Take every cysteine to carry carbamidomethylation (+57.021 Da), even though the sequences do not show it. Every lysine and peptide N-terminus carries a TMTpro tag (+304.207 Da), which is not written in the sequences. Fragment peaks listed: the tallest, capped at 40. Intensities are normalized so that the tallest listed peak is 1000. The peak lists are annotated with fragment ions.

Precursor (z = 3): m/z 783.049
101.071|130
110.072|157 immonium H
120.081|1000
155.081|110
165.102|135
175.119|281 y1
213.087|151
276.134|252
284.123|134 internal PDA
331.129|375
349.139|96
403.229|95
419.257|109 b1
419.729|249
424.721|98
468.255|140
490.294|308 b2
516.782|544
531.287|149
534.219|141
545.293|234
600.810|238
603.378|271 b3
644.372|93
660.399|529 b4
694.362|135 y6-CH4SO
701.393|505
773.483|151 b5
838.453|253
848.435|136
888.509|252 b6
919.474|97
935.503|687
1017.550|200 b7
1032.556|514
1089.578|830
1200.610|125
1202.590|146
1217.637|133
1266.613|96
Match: NALGIDEPDAAAM(ox)HM(ox)EIGR - strong
Elemental formula: C91[13C]7H160N26[15N]2O34S2 | Bonds covered: 8 of 18 | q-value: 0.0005 | Measured neutral mass: 2346.125 Da

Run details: Sample organism: Arabidopsis thaliana. Recorded for this sample: material: seedlings; medium: MS solid medium. The proteins had been digested by trypsin. The fragmentation method was HCD, and the measurements were made on Q Exactive HF.